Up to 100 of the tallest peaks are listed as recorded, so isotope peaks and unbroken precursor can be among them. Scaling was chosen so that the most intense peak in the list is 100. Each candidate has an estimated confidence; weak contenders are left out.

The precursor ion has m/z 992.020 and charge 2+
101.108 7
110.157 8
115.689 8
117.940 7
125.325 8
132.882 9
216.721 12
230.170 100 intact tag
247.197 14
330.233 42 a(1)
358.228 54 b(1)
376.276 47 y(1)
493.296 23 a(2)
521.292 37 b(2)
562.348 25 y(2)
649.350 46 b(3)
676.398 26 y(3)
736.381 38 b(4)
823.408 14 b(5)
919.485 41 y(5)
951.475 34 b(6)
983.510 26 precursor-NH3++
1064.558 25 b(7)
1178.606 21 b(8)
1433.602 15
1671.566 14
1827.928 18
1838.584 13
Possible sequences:
#1 [TMT6plex]-QYQSSQINENWK[TMT6plex] | 99%
Mods: a TMT 6/10/11-plex tag on the N-terminus and a TMT 6/10/11-plex tag on K12
Chemical formula: C82[13C]8H137N21[15N]2O27
Backbone bonds with an ion: 11 of 11
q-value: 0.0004
Organism: Canis lupus
Order not shown by the fragments: none

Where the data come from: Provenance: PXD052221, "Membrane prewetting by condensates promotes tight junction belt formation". The sample originates from Canis lupus familiaris. The digesting enzyme was trypsin. The measurements were made on Orbitrap Fusion Lumos.